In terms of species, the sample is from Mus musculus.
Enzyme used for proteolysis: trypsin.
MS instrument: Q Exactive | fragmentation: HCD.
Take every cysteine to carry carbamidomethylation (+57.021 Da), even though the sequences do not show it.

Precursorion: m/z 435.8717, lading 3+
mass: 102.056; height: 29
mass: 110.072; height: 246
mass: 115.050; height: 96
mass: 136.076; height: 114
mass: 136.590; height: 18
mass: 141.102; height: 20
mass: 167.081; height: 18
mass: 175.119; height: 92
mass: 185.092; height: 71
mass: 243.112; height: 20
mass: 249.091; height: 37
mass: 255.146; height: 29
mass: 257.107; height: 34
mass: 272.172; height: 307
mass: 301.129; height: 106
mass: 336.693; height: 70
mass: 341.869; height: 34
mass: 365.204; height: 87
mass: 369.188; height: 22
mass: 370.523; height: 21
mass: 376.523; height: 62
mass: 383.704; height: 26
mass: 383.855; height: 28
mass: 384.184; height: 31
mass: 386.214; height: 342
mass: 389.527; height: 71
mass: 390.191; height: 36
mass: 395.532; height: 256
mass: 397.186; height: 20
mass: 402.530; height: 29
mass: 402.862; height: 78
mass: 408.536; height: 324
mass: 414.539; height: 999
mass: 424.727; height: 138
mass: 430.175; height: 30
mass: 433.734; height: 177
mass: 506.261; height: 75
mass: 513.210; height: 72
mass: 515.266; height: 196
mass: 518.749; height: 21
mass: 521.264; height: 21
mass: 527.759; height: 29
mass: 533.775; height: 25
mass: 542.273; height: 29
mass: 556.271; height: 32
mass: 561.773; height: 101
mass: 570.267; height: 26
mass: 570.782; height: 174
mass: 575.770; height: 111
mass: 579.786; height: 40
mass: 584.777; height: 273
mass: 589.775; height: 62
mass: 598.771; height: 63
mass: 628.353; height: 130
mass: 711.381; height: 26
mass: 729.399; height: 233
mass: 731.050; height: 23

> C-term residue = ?
Arginine (R).

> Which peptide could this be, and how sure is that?
M[Oxidation]EYHTK[GG]NPR
Confidence: 99%

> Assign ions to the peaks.
102.056 [E immonium], 110.072 [H immonium], 136.076 [Y immonium], 136.590 [y2 2+], 175.119 [y1], 249.091 [a2], 255.146 [y2-NH3], 272.172 [y2], 301.129 [YH internal], 365.204 [y5 2+], 369.188 [y3-NH3], 386.214 [y3], 414.539 [precursor-CH4SO 3+], 424.727 [y6-H2O 2+], 430.175 [EYH internal], 433.734 [y6 2+], 506.261 [y7-H2O 2+], 513.210 [b4-CH4SO], 515.266 [y7 2+], 570.782 [y8-H2O 2+], 579.786 [y8 2+], 628.353 [y4], 729.399 [y5]

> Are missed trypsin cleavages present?
None were missed.

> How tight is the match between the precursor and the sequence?
The m/z calculates to 435.8717, so the error is +0.1 ppm.

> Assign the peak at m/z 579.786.
m/z 579.786 is labelled y8 2+, which refers to the last 8 residues (EYHTKNPR), charge 2+.

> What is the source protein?
Huntingtin-interacting protein 1 (Hip1, Q8VD75), residues 150 to 158.